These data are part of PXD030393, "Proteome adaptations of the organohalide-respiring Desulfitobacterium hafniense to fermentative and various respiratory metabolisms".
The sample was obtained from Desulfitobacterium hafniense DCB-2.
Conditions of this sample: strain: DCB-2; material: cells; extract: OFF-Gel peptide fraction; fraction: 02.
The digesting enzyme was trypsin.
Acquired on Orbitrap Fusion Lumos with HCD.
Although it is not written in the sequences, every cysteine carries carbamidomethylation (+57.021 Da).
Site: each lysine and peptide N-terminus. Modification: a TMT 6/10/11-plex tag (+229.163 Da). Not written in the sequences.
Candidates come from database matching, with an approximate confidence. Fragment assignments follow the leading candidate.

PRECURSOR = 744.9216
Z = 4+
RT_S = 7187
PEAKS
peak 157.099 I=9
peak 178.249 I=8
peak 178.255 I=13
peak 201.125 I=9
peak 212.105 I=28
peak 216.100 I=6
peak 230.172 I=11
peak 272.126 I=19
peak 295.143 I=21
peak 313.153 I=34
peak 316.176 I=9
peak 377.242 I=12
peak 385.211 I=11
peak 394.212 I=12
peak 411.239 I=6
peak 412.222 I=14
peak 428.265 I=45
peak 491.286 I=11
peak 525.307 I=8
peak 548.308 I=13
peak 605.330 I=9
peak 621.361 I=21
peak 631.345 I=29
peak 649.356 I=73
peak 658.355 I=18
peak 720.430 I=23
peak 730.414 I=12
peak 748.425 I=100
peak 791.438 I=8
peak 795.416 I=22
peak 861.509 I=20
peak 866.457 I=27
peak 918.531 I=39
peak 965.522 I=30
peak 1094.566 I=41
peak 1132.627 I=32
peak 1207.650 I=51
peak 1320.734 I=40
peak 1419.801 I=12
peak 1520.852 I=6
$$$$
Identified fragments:
y4 428.265
y6 658.355
y7 795.416
y8 866.457
y9 965.522
y10 1094.566
y11 1207.650
y12 1320.734
y13 1419.801
y14 1520.852
b1 377.242
b2 491.286
b3 548.308
b4 649.356
b5 748.425
b6 861.509
b7 918.531
b9 1132.627
y4-NH3 411.239
b4-H2O 631.345
b5-H2O 730.414
a4 621.361
a5 720.430
internal GV 157.099
internal TV 201.125
internal PN 212.105
internal NT 216.100
internal GVD 272.126
internal PNT-H2O 295.143
internal PNT 313.153
internal IGVD 385.211
internal PNTV 412.222
internal PNTVI 525.307
tag ion 230.172
Hits:
1. FNGTVIGVDLPNTVILEVAHTEPGVR (99%)
Modified residues: only the fixed ones
Molecular formula: C131[13C]4H219N34[15N]O40
Theoretical neutral mass: 2975.6283 Da
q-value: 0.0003
From protein: Elongation factor P (efp, B8FQ76)
Location: 116-141
Protein's organism: Desulfitobacterium hafniense
Precursor neutral mass: 2975.657 Da